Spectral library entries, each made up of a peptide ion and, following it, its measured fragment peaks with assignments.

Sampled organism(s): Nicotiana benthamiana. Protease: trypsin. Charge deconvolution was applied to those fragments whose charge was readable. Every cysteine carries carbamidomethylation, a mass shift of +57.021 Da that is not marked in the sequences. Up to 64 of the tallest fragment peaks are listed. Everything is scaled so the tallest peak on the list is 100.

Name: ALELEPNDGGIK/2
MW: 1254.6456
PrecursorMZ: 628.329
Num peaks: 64
102.055 8 imm(E)
106.050 1
110.072 2
120.081 5
123.081 3
129.102 5 y1-H2O
130.065 2
130.086 3 y1-NH3
136.076 10
147.113 5 y1
157.134 54 a2
173.128 1
175.119 3
180.102 1
181.097 1
185.129 48 b2
187.144 2
197.129 7
201.087 3
201.123 2
215.139 10 internal LE-CO
225.123 7 internal LE-H2O
243.134 14 internal LE
249.160 3
268.041 2
269.150 1
286.176 1 a3
296.161 2 b3-H2O
314.046 2
314.171 29 b3
327.130 2 internal PND
340.065 1
352.097 2
354.166 3 internal ELE-H2O
356.218 2 internal LEL
372.176 3 internal ELE
374.240 13 y4
398.193 1
399.260 3 a4
424.146 1
425.203 2
427.255 6 b4
441.172 2 internal PNDGG
443.214 5
489.267 4 y5
511.277 2
526.262 3
528.303 1 a5
552.205 2
554.257 4 internal PNDGGI
556.298 2 b5
560.279 2
603.310 3 y6
651.346 5
682.352 2 y7-H2O
683.336 2 y7-NH3
700.363 100 y7
761.380 1
811.395 13 y8-H2O
829.406 24 y8
924.367 2
942.489 26 y9
1053.521 6 y10-H2O
1071.532 17 y10
Certainty: 99%